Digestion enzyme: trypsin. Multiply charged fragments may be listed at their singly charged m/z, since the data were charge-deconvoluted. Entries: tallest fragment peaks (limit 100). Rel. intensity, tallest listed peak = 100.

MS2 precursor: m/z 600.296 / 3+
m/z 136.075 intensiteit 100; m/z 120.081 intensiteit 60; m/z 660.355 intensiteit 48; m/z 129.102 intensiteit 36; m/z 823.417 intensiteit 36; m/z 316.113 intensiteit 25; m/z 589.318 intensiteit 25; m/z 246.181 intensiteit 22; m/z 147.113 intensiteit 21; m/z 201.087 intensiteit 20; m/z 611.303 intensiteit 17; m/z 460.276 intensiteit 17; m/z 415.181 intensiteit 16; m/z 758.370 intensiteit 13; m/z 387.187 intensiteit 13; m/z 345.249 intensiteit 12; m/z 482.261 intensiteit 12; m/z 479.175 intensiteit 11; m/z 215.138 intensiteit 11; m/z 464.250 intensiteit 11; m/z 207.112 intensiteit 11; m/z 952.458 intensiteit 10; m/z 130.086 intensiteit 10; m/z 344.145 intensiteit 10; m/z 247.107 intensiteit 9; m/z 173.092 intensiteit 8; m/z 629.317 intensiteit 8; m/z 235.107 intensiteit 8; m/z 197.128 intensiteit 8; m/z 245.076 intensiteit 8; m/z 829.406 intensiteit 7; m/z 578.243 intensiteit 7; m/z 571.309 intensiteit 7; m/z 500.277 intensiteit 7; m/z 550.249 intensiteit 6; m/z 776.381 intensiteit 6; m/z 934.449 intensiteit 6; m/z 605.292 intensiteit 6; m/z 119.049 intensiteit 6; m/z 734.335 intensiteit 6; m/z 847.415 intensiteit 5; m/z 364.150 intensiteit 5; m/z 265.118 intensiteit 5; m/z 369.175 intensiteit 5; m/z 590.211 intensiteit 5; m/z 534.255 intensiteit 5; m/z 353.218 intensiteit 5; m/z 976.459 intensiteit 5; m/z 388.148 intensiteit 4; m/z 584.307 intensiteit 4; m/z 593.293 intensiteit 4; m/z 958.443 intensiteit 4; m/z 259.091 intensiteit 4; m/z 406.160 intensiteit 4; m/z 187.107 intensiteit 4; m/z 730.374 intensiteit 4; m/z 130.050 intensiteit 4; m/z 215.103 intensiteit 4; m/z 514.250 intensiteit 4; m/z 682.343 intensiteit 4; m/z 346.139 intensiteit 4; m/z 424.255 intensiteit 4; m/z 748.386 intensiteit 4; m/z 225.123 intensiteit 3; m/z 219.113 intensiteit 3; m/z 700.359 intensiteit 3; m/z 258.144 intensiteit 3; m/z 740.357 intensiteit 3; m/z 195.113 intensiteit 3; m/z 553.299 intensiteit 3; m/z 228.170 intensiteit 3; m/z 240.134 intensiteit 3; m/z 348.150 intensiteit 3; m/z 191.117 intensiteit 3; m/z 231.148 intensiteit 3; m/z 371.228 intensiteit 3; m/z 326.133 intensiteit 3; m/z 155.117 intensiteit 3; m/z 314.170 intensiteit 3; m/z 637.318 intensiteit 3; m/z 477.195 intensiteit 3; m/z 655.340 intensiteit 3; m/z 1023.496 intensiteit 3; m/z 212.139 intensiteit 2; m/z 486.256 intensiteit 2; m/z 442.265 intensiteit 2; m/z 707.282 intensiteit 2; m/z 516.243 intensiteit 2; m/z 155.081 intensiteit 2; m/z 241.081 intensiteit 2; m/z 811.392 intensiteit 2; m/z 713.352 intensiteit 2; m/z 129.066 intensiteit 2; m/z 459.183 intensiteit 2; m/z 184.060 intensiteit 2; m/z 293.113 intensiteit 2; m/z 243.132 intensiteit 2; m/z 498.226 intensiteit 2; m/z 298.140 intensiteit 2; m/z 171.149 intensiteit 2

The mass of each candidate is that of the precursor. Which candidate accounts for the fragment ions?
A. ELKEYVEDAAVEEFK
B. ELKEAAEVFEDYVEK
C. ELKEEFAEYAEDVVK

Which one? C, ELKEEFAEYAEDVVK.

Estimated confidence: 99%
Peak annotations: 120.081 [imm F], 129.102 [y1-H2O], 130.086 [y1-NH3], 136.075 [imm Y], 147.113 [y1], 173.092 [internal-AE-CO], 187.107 [internal-DV-CO], 191.117 [internal-FA-CO], 201.087 [internal-AE], 207.112 [internal-YA-CO], 215.103 [internal-DV], 215.138 [a2], 219.113 [internal-FA], 225.123 [b2-H2O], 228.170 [y2-H2O], 235.107 [internal-YA], 240.134 [internal-KE-H2O], 241.081 [internal-EE-H2O], 243.132 [b2], 245.076 [internal-ED], 246.181 [y2], 258.144 [internal-KE], 259.091 [internal-EE], 265.118 [internal-EY-CO], 293.113 [internal-EY], 314.170 [internal-DVV], 316.113 [internal-AED], 326.133 [internal-EDV-H2O], 344.145 [internal-EDV], 345.249 [y3], 346.139 [internal-AEY-H2O], 353.218 [b3-H2O], 364.150 [internal-AEY], 369.175 [internal-KEE-H2O], 371.228 [b3], 387.187 [internal-KEE], 388.148 [internal-EEF-H2O], 406.160 [internal-EEF], 415.181 [internal-AEDV], 442.265 [y4-H2O], 460.276 [y4], 477.195 [internal-EEFA], 479.175 [internal-YAED], 482.261 [b4-H2O], 534.255 [internal-KEEF], 571.309 [y5-H2O], 589.318 [y5], 611.303 [b5-H2O], 629.317 [b5], 660.355 [y6], 748.386 [a6], 758.370 [b6-H2O], 776.381 [b6], 823.417 [y7], 829.406 [b7-H2O], 847.415 [b7], 934.449 [y8-H2O], 952.458 [y8], 958.443 [b8-H2O], 976.459 [b8], 1023.496 [y9]